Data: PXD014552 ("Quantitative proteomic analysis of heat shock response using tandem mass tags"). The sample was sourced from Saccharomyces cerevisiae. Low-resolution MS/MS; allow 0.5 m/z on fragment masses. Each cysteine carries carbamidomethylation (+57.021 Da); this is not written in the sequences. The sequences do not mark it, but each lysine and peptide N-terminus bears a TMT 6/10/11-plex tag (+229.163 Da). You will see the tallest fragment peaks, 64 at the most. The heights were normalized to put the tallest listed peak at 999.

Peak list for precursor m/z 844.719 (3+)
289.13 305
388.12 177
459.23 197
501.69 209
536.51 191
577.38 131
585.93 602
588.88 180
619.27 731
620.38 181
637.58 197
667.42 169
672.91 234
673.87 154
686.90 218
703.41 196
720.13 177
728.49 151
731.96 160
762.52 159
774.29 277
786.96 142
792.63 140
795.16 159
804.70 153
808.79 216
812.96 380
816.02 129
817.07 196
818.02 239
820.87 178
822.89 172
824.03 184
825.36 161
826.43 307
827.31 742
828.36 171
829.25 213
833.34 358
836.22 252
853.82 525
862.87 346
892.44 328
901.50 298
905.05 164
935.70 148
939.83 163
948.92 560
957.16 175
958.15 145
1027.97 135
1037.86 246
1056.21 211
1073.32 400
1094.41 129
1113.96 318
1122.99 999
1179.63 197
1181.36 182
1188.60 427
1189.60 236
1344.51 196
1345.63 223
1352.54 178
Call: not identified
Neutral mass: 2531.135 Da